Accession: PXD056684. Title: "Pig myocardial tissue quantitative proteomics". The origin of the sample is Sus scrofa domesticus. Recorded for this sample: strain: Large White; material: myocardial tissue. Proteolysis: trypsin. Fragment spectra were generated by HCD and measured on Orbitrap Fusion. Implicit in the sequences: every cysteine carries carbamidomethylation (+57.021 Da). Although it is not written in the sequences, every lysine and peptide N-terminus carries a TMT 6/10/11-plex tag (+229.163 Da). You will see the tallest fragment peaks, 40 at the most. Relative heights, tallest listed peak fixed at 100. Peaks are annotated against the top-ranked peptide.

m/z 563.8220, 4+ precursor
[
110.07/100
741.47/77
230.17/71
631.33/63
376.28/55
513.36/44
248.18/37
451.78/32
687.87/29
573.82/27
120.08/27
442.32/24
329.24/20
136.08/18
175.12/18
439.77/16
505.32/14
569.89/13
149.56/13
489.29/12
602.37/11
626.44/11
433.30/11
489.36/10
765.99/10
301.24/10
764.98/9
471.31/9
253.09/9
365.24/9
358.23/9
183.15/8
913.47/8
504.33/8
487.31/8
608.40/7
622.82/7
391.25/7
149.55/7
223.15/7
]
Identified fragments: [(376.28, "y1 +K"), (505.32, "y2 +E"), (451.78, "y5++ +QLR"), (573.82, "y7++ +ED"), (631.33, "y8++ +N[Deamidated]"), (687.87, "y9++ +L"), (329.24, "b1 +V"), (442.32, "b2 +L"), (513.36, "b3 +A"), (626.44, "b4 +I"), (741.47, "b5 +D"), (439.77, "b6++ +H"), (487.31, "y2-H2O"), (622.82, "y8-NH3++"), (301.24, "a1"), (253.09, "int. DH"), (110.07, "Imm-H"), (230.17, "tag ion")]
Ranked matches:
1. VLAIDHLN[Deamidated]EDQLREK	confident
PTMs: deamidation on N8; Chemical formula: C93[13C]8H168N24[15N]2O31; Monoisotopic mass: 2251.2578 Da; Precursor error: +0.5 ppm; Explained intensity: 70%; Bond coverage: 11 of 14; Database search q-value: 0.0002; Residues whose order the peaks leave open: E9-D10, Q11-R13